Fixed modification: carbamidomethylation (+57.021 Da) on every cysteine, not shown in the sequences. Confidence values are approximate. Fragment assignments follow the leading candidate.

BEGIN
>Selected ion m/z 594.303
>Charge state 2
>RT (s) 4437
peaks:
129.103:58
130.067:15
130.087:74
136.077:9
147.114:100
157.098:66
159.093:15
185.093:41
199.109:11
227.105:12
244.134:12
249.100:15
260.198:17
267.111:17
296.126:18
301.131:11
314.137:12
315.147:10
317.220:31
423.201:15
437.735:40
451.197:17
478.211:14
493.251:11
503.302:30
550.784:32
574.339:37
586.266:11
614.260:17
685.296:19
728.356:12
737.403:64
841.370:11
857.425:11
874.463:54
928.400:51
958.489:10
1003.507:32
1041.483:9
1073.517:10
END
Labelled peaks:
- 129.103: y1-H2O
- 130.087: y1-NH3
- 136.077: imm Y
- 147.114: y1
- 157.098: a2
- 159.093: imm W
- 185.093: b2
- 199.109: internal PE-CO
- 227.105: internal PE
- 249.100: internal EH-H2O
- 260.198: y2
- 267.111: internal EH
- 296.126: b3-H2O
- 301.131: internal HY
- 314.137: b3
- 315.147: internal AWG
- 317.220: y3
- 423.201: a4
- 437.735: y7^2
- 451.197: b4
- 478.211: internal YAWG
- 493.251: y8-H2O^2
- 503.302: y4
- 550.784: y9^2
- 574.339: y5
- 586.266: a5
- 614.260: b5
- 685.296: b6
- 737.403: y6
- 874.463: y7
- 928.400: b8
- 1003.507: y8
- 1041.483: b9
Proposed sequence: SPEHYAWGIK (90%)
Mods: none | Elemental formula: C56H78N14O15 | Monoisotopic mass: 1186.5771 Da | Matched intensity: 92% | Order taken from the database: none

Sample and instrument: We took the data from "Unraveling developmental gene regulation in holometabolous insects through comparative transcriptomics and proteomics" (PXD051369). The sample was sourced from Bombyx mori. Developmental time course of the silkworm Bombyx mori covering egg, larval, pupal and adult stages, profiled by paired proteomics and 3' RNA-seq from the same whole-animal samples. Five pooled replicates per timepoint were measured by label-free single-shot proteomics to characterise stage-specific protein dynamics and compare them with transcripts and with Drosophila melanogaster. enzyme=trypsin. Measured on Orbitrap Exploris 480 (HCD).